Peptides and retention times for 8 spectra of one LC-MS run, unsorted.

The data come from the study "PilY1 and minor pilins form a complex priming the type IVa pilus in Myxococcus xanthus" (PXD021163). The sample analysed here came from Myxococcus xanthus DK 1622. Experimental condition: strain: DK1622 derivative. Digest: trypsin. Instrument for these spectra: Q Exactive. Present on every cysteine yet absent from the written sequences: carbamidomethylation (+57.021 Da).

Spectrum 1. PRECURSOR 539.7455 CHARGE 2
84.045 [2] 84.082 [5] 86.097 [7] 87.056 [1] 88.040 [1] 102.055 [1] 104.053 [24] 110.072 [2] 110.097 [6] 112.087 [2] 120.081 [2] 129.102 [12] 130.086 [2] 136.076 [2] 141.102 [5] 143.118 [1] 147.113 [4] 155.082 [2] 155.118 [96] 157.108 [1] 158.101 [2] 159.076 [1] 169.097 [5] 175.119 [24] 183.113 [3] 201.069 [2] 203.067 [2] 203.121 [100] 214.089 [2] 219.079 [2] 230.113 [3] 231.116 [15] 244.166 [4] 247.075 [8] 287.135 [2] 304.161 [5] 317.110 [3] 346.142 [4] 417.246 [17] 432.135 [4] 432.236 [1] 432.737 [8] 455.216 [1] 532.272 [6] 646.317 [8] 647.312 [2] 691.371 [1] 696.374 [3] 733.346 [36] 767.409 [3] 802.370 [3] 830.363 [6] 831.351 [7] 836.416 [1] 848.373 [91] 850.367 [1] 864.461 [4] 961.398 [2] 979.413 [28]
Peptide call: VMDSNDLER [secure]
Peaks accounted for:
84.045 [2][imm. E-H2O] 84.082 [5][unassigned] 86.097 [7][imm. L/I] 87.056 [1][imm. N] 88.040 [1][imm. D] 102.055 [1][imm. E] 104.053 [24][imm. M] 110.072 [2][unassigned] 110.097 [6][unassigned] 112.087 [2][imm. R-NH3] 120.081 [2][unassigned] 129.102 [12][unassigned] 130.086 [2][unassigned] 136.076 [2][unassigned] 141.102 [5][unassigned] 143.118 [1][unassigned] 147.113 [4][unassigned] 155.082 [2][unassigned] 155.118 [96][unassigned] 157.108 [1][y1-H2O] 158.101 [2][unassigned] 159.076 [1][unassigned] 169.097 [5][unassigned] 175.119 [24][y1] 183.113 [3][unassigned] 201.069 [2][unassigned] 203.067 [2][DS internal] 203.121 [100][a2] 214.089 [2][unassigned] 219.079 [2][MD-CO internal] 230.113 [3][unassigned] 231.116 [15][b2] 244.166 [4][unassigned] 247.075 [8][MD internal] 287.135 [2][y2-NH3] 304.161 [5][y2] 317.110 [3][DSN internal] 346.142 [4][b3] 417.246 [17][y3] 432.135 [4][DSND internal] 432.236 [1][unassigned] 432.737 [8][unassigned] 455.216 [1][unassigned] 532.272 [6][y4] 646.317 [8][y5] 647.312 [2][unassigned] 691.371 [1][unassigned] 696.374 [3][unassigned] 733.346 [36][y6] 767.409 [3][unassigned] 802.370 [3][unassigned] 830.363 [6][y7-H2O] 831.351 [7][y7-NH3] 836.416 [1][unassigned] 848.373 [91][y7] 850.367 [1][unassigned] 864.461 [4][unassigned] 961.398 [2][y8-H2O] 979.413 [28][y8]
RT: 19.9 min

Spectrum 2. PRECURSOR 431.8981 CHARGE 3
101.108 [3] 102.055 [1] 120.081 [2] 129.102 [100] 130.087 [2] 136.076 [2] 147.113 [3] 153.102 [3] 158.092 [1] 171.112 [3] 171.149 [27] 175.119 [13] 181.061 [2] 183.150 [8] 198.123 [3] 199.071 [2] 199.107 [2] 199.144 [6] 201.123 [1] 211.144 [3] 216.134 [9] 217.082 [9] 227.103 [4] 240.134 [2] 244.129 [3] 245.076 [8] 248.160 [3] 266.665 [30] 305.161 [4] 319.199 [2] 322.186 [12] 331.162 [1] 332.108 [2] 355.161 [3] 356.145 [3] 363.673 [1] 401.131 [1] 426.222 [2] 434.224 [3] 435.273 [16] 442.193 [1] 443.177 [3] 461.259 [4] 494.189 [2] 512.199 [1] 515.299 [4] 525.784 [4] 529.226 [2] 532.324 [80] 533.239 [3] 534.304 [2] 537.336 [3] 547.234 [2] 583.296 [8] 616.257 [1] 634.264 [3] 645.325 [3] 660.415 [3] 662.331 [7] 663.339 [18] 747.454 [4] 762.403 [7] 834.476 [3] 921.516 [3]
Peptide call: KDESSSKPLFR [secure]
Peaks accounted for:
101.108 [3][a1] 102.055 [1][imm. E] 120.081 [2][imm. F] 129.102 [100][unassigned] 130.087 [2][unassigned] 136.076 [2][unassigned] 147.113 [3][unassigned] 153.102 [3][unassigned] 158.092 [1][y1-NH3] 171.112 [3][unassigned] 171.149 [27][unassigned] 175.119 [13][y1] 181.061 [2][unassigned] 183.150 [8][PL-CO internal] 198.123 [3][unassigned] 199.071 [2][ES-H2O internal] 199.107 [2][unassigned] 199.144 [6][unassigned] 201.123 [1][unassigned] 211.144 [3][PL internal] 216.134 [9][a2] 217.082 [9][ES internal] 227.103 [4][b2-NH3] 240.134 [2][unassigned] 244.129 [3][b2] 245.076 [8][DE internal] 248.160 [3][unassigned] 266.665 [30][y4 2+] 305.161 [4][y2-NH3] 319.199 [2][unassigned] 322.186 [12][y2] 331.162 [1][unassigned] 332.108 [2][DES internal] 355.161 [3][b3-H2O] 356.145 [3][b3-NH3] 363.673 [1][unassigned] 401.131 [1][unassigned] 426.222 [2][precursor-NH3 3+] 434.224 [3][unassigned] 435.273 [16][y3] 442.193 [1][b4-H2O] 443.177 [3][b4-NH3] 461.259 [4][y8 2+] 494.189 [2][unassigned] 512.199 [1][unassigned] 515.299 [4][y4-NH3] 525.784 [4][y9 2+] 529.226 [2][b5-H2O] 532.324 [80][y4] 533.239 [3][unassigned] 534.304 [2][unassigned] 537.336 [3][unassigned] 547.234 [2][b5] 583.296 [8][y10 2+] 616.257 [1][b6-H2O] 634.264 [3][b6] 645.325 [3][unassigned] 660.415 [3][y5] 662.331 [7][unassigned] 663.339 [18][unassigned] 747.454 [4][y6] 762.403 [7][unassigned] 834.476 [3][y7] 921.516 [3][y8]
RT: 13.8 min

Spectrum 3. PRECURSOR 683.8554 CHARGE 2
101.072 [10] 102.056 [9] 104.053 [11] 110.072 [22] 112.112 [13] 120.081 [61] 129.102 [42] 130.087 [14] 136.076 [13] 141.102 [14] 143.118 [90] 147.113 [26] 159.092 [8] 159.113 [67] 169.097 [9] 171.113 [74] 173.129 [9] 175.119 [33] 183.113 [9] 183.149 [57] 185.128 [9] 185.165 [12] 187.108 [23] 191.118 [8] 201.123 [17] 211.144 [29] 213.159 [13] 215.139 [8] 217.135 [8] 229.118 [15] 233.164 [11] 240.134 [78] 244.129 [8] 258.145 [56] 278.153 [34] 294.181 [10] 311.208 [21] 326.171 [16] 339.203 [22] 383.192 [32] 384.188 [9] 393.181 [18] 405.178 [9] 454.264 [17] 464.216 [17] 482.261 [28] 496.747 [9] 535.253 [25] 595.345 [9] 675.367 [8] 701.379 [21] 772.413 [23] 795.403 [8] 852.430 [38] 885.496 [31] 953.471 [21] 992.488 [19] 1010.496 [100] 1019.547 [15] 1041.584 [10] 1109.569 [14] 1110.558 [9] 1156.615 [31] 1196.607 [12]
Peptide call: GLSVGTGIFAADMK [secure]
Peaks accounted for:
101.072 [10][unassigned] 102.056 [9][unassigned] 104.053 [11][imm. M] 110.072 [22][unassigned] 112.112 [13][unassigned] 120.081 [61][imm. F] 129.102 [42][y1-H2O] 130.087 [14][y1-NH3] 136.076 [13][unassigned] 141.102 [14][unassigned] 143.118 [90][a2] 147.113 [26][y1] 159.092 [8][unassigned] 159.113 [67][SV-CO internal] 169.097 [9][SV-H2O internal] 171.113 [74][b2] 173.129 [9][LS-CO internal] 175.119 [33][unassigned] 183.113 [9][LS-H2O internal] 183.149 [57][unassigned] 185.128 [9][unassigned] 185.165 [12][unassigned] 187.108 [23][SV internal] 191.118 [8][unassigned] 201.123 [17][LS internal] 211.144 [29][unassigned] 213.159 [13][unassigned] 215.139 [8][unassigned] 217.135 [8][unassigned] 229.118 [15][unassigned] 233.164 [11][unassigned] 240.134 [78][b3-H2O] 244.129 [8][SVG internal] 258.145 [56][b3] 278.153 [34][y2] 294.181 [10][unassigned] 311.208 [21][unassigned] 326.171 [16][unassigned] 339.203 [22][b4-H2O] 383.192 [32][unassigned] 384.188 [9][unassigned] 393.181 [18][y3] 405.178 [9][FAAD internal] 454.264 [17][unassigned] 464.216 [17][y4] 482.261 [28][unassigned] 496.747 [9][y10-H2O 2+] 535.253 [25][y5] 595.345 [9][unassigned] 675.367 [8][unassigned] 701.379 [21][unassigned] 772.413 [23][unassigned] 795.403 [8][y7] 852.430 [38][y8] 885.496 [31][unassigned] 953.471 [21][y9] 992.488 [19][y10-H2O] 1010.496 [100][y10] 1019.547 [15][unassigned] 1041.584 [10][unassigned] 1109.569 [14][y11] 1110.558 [9][unassigned] 1156.615 [31][unassigned] 1196.607 [12][y12]
RT: 72.6 min

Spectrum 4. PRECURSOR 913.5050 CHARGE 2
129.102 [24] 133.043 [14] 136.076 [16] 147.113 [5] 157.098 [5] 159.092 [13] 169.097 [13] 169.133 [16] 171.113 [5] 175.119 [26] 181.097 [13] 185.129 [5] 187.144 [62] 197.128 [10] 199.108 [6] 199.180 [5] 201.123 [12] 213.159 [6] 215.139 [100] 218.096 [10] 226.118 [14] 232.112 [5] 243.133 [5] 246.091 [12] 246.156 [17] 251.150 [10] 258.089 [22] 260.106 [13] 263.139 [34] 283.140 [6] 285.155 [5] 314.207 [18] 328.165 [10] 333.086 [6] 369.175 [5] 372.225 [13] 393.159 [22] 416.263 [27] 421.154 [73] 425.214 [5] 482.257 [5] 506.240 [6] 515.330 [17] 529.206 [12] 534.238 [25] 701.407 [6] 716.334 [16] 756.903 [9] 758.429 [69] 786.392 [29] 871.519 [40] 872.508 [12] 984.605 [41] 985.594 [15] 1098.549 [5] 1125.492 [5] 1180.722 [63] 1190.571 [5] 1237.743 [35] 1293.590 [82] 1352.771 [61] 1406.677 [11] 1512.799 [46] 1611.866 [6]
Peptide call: TLVCDGPVLLGWVGLAR [secure]
Peaks accounted for:
129.102 [24][VG-CO internal] 133.043 [14][imm. C(cam)] 136.076 [16][unassigned] 147.113 [5][unassigned] 157.098 [5][VG internal] 159.092 [13][imm. W] 169.097 [13][unassigned] 169.133 [16][unassigned] 171.113 [5][LG internal] 175.119 [26][y1] 181.097 [13][unassigned] 185.129 [5][LA internal] 187.144 [62][a2] 197.128 [10][b2-H2O] 199.108 [6][unassigned] 199.180 [5][unassigned] 201.123 [12][unassigned] 213.159 [6][LV internal] 215.139 [100][b2] 218.096 [10][unassigned] 226.118 [14][unassigned] 232.112 [5][VC-CO internal] 243.133 [5][unassigned] 246.091 [12][unassigned] 246.156 [17][y2] 251.150 [10][unassigned] 258.089 [22][unassigned] 260.106 [13][VC internal] 263.139 [34][unassigned] 283.140 [6][unassigned] 285.155 [5][unassigned] 314.207 [18][b3] 328.165 [10][unassigned] 333.086 [6][CDG internal] 369.175 [5][DGPV internal] 372.225 [13][unassigned] 393.159 [22][unassigned] 416.263 [27][y4] 421.154 [73][unassigned] 425.214 [5][unassigned] 482.257 [5][unassigned] 506.240 [6][unassigned] 515.330 [17][y5] 529.206 [12][unassigned] 534.238 [25][unassigned] 701.407 [6][y6] 716.334 [16][unassigned] 756.903 [9][y14 2+] 758.429 [69][y7] 786.392 [29][unassigned] 871.519 [40][y8] 872.508 [12][unassigned] 984.605 [41][y9] 985.594 [15][unassigned] 1098.549 [5][unassigned] 1125.492 [5][unassigned] 1180.722 [63][y11] 1190.571 [5][unassigned] 1237.743 [35][y12] 1293.590 [82][unassigned] 1352.771 [61][y13] 1406.677 [11][unassigned] 1512.799 [46][y14] 1611.866 [6][y15]
RT: 110.0 min

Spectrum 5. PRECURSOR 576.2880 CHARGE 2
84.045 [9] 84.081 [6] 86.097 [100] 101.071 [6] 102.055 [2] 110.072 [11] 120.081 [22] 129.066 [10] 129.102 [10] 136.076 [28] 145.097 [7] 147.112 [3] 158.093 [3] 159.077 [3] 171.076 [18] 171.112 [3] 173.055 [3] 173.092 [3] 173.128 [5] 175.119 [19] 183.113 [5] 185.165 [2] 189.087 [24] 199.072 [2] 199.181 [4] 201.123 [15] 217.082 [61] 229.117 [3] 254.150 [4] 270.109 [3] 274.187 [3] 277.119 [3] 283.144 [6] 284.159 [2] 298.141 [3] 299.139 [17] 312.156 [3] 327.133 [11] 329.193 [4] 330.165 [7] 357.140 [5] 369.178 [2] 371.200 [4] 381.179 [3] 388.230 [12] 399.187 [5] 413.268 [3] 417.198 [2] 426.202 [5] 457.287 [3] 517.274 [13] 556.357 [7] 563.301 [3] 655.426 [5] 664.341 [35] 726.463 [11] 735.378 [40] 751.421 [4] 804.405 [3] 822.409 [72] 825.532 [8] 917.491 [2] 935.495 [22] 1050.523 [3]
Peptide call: TDLSAFENVR [secure]
Peaks accounted for:
84.045 [9][imm. E-H2O] 84.081 [6][unassigned] 86.097 [100][imm. L/I] 101.071 [6][unassigned] 102.055 [2][imm. E] 110.072 [11][unassigned] 120.081 [22][imm. F] 129.066 [10][unassigned] 129.102 [10][unassigned] 136.076 [28][unassigned] 145.097 [7][unassigned] 147.112 [3][unassigned] 158.093 [3][y1-NH3] 159.077 [3][SA internal] 171.076 [18][unassigned] 171.112 [3][unassigned] 173.055 [3][unassigned] 173.092 [3][unassigned] 173.128 [5][LS-CO internal] 175.119 [19][y1] 183.113 [5][LS-H2O internal] 185.165 [2][unassigned] 189.087 [24][a2] 199.072 [2][b2-H2O] 199.181 [4][unassigned] 201.123 [15][LS internal] 217.082 [61][b2] 229.117 [3][DL internal] 254.150 [4][unassigned] 270.109 [3][unassigned] 274.187 [3][y2] 277.119 [3][FE internal] 283.144 [6][unassigned] 284.159 [2][unassigned] 298.141 [3][unassigned] 299.139 [17][unassigned] 312.156 [3][b3-H2O] 327.133 [11][unassigned] 329.193 [4][unassigned] 330.165 [7][b3] 357.140 [5][unassigned] 369.178 [2][unassigned] 371.200 [4][y3-NH3] 381.179 [3][unassigned] 388.230 [12][y3] 399.187 [5][b4-H2O] 413.268 [3][unassigned] 417.198 [2][b4] 426.202 [5][unassigned] 457.287 [3][unassigned] 517.274 [13][y4] 556.357 [7][unassigned] 563.301 [3][unassigned] 655.426 [5][unassigned] 664.341 [35][y5] 726.463 [11][unassigned] 735.378 [40][y6] 751.421 [4][unassigned] 804.405 [3][y7-H2O] 822.409 [72][y7] 825.532 [8][unassigned] 917.491 [2][y8-H2O] 935.495 [22][y8] 1050.523 [3][y9]
RT: 50.5 min

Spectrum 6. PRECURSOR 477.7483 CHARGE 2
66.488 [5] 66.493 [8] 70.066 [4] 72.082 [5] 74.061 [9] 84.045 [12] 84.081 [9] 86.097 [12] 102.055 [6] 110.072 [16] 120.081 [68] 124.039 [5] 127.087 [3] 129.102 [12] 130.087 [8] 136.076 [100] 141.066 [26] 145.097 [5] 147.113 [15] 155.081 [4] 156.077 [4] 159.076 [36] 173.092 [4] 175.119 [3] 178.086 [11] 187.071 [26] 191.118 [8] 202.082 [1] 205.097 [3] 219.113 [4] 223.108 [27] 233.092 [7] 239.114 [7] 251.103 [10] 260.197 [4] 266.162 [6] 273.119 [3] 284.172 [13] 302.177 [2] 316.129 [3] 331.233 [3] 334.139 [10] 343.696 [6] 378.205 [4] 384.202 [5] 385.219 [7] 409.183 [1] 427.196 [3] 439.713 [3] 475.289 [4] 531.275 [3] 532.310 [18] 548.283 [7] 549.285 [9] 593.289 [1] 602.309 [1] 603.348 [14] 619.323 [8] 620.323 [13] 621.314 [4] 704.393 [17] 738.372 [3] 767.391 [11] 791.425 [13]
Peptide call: YSTAGGSALK [secure]
Peaks accounted for:
66.488 [5][unassigned] 66.493 [8][unassigned] 70.066 [4][unassigned] 72.082 [5][unassigned] 74.061 [9][imm. T] 84.045 [12][unassigned] 84.081 [9][imm. K-NH3] 86.097 [12][imm. L/I] 102.055 [6][unassigned] 110.072 [16][unassigned] 120.081 [68][unassigned] 124.039 [5][unassigned] 127.087 [3][unassigned] 129.102 [12][y1-H2O] 130.087 [8][y1-NH3] 136.076 [100][imm. Y] 141.066 [26][unassigned] 145.097 [5][unassigned] 147.113 [15][y1] 155.081 [4][unassigned] 156.077 [4][unassigned] 159.076 [36][unassigned] 173.092 [4][unassigned] 175.119 [3][unassigned] 178.086 [11][unassigned] 187.071 [26][unassigned] 191.118 [8][unassigned] 202.082 [1][GGS internal] 205.097 [3][unassigned] 219.113 [4][unassigned] 223.108 [27][a2] 233.092 [7][b2-H2O] 239.114 [7][unassigned] 251.103 [10][b2] 260.197 [4][y2] 266.162 [6][unassigned] 273.119 [3][AGGS internal] 284.172 [13][unassigned] 302.177 [2][y7 2+] 316.129 [3][unassigned] 331.233 [3][y3] 334.139 [10][b3-H2O] 343.696 [6][y8-H2O 2+] 378.205 [4][unassigned] 384.202 [5][unassigned] 385.219 [7][unassigned] 409.183 [1][unassigned] 427.196 [3][unassigned] 439.713 [3][unassigned] 475.289 [4][y5] 531.275 [3][unassigned] 532.310 [18][y6] 548.283 [7][unassigned] 549.285 [9][unassigned] 593.289 [1][unassigned] 602.309 [1][unassigned] 603.348 [14][y7] 619.323 [8][unassigned] 620.323 [13][unassigned] 621.314 [4][unassigned] 704.393 [17][y8] 738.372 [3][unassigned] 767.391 [11][unassigned] 791.425 [13][y9]
RT: 14.0 min

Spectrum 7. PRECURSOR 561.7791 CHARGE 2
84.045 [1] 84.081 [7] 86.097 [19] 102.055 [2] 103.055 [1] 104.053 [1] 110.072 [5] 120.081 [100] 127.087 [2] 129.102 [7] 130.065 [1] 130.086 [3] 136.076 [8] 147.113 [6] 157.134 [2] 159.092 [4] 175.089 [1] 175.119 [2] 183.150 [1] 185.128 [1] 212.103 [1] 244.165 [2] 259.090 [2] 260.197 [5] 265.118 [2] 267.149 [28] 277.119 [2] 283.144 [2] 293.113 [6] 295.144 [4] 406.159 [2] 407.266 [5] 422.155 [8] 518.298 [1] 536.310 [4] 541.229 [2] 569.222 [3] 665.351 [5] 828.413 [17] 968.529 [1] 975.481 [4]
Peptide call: FFYEEFLK [secure]
Peaks accounted for:
84.045 [1][imm. E-H2O] 84.081 [7][imm. K-NH3] 86.097 [19][imm. L/I] 102.055 [2][imm. E] 103.055 [1][unassigned] 104.053 [1][unassigned] 110.072 [5][unassigned] 120.081 [100][imm. F] 127.087 [2][unassigned] 129.102 [7][y1-H2O] 130.065 [1][unassigned] 130.086 [3][y1-NH3] 136.076 [8][imm. Y] 147.113 [6][y1] 157.134 [2][unassigned] 159.092 [4][unassigned] 175.089 [1][unassigned] 175.119 [2][unassigned] 183.150 [1][unassigned] 185.128 [1][unassigned] 212.103 [1][unassigned] 244.165 [2][unassigned] 259.090 [2][EE internal] 260.197 [5][y2] 265.118 [2][YE-CO internal] 267.149 [28][a2] 277.119 [2][EF internal] 283.144 [2][unassigned] 293.113 [6][YE internal] 295.144 [4][b2] 406.159 [2][EEF internal] 407.266 [5][y3] 422.155 [8][YEE internal] 518.298 [1][y4-H2O] 536.310 [4][y4] 541.229 [2][unassigned] 569.222 [3][FYEE internal] 665.351 [5][y5] 828.413 [17][y6] 968.529 [1][unassigned] 975.481 [4][y7]
RT: 80.3 min

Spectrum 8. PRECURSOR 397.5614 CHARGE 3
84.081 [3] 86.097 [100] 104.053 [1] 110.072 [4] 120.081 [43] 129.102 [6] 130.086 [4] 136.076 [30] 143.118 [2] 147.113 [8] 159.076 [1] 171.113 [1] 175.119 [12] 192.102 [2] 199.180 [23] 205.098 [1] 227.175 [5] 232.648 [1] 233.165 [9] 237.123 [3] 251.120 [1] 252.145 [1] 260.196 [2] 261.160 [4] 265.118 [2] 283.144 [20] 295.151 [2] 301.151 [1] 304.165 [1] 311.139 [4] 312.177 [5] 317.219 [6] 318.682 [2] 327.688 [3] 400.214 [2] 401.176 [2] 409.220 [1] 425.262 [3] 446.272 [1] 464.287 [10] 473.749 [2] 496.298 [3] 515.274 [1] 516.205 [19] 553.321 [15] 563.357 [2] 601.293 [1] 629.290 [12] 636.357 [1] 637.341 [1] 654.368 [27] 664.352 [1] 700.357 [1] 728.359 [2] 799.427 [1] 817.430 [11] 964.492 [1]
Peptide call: ILFYTGAIHR [secure]
Peaks accounted for:
84.081 [3][unassigned] 86.097 [100][imm. L/I] 104.053 [1][unassigned] 110.072 [4][imm. H] 120.081 [43][imm. F] 129.102 [6][unassigned] 130.086 [4][unassigned] 136.076 [30][imm. Y] 143.118 [2][unassigned] 147.113 [8][unassigned] 159.076 [1][TG internal] 171.113 [1][unassigned] 175.119 [12][y1] 192.102 [2][unassigned] 199.180 [23][a2] 205.098 [1][unassigned] 227.175 [5][b2] 232.648 [1][unassigned] 233.165 [9][LF-CO internal] 237.123 [3][YT-CO internal] 251.120 [1][unassigned] 252.145 [1][unassigned] 260.196 [2][unassigned] 261.160 [4][LF internal] 265.118 [2][YT internal] 283.144 [20][FY-CO internal] 295.151 [2][y2-NH3] 301.151 [1][unassigned] 304.165 [1][unassigned] 311.139 [4][FY internal] 312.177 [5][y2] 317.219 [6][unassigned] 318.682 [2][y6-H2O 2+] 327.688 [3][y6 2+] 400.214 [2][y7-H2O 2+] 401.176 [2][unassigned] 409.220 [1][y7 2+] 425.262 [3][y3] 446.272 [1][unassigned] 464.287 [10][unassigned] 473.749 [2][y8-H2O 2+] 496.298 [3][y4] 515.274 [1][unassigned] 516.205 [19][unassigned] 553.321 [15][y5] 563.357 [2][unassigned] 601.293 [1][unassigned] 629.290 [12][unassigned] 636.357 [1][y6-H2O] 637.341 [1][y6-NH3] 654.368 [27][y6] 664.352 [1][unassigned] 700.357 [1][unassigned] 728.359 [2][unassigned] 799.427 [1][y7-H2O] 817.430 [11][y7] 964.492 [1][y8]
Probably co-isolated: DREDLVFGIK/3 at m/z 397.88, with 147.113 [y1], 260.196 [y2], 317.219 [y3], 401.176 [b3], 464.287 [y4], 516.205 [b4], 563.357 [y5], 629.290 [b5], 728.359 [b6]
RT: 52.7 min